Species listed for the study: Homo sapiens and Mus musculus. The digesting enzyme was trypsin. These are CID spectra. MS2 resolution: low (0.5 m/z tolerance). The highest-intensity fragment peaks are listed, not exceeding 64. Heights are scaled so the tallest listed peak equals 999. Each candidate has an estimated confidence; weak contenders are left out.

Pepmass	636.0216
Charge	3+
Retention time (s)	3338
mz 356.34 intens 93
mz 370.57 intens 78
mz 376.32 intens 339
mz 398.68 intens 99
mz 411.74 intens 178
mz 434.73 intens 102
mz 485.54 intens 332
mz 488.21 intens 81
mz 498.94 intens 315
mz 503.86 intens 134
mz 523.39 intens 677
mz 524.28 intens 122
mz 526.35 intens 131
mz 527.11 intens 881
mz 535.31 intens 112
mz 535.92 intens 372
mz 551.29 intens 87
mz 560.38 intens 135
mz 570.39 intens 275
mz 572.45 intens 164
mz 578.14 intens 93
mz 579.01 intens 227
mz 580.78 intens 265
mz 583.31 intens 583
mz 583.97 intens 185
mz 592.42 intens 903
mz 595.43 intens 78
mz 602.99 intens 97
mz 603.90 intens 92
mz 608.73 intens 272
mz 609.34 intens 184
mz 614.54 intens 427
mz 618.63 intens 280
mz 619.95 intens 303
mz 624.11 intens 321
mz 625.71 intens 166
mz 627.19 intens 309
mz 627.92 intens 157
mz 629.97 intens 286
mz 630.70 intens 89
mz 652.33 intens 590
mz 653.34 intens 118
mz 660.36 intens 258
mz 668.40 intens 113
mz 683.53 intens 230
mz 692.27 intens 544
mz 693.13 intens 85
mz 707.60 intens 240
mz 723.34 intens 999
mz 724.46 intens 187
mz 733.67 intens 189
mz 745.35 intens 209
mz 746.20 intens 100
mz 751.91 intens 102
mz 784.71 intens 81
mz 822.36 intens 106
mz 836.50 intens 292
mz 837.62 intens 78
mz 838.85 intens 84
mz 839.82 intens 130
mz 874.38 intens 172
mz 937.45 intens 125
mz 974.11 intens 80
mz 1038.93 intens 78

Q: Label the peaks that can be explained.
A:
376.32 → y1 +K[+229.1629]
523.39 → y2 +F
652.33 → y3 +E
723.34 → y4 +A
836.50 → y5 +L
570.39 → b3 +[+229.1629]-ILN
411.74 → b5²⁺ +HD
485.54 → b6²⁺ +M[+15.9949]
535.92 → b7²⁺ +T
592.42 → b8²⁺ +L
627.92 → b9²⁺ +A
692.27 → b10²⁺ +E
583.31 → b8-H2O²⁺
683.53 → b10-H2O²⁺
524.28 → y2 M+1
653.34 → y3 M+1
724.46 → y4 M+1
837.62 → y5 M+1

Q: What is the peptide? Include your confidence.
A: [+229.1629]-ILNHDM[+15.9949]TLAEFK[+229.1629]
Estimated confidence: 99%

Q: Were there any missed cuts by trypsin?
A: No.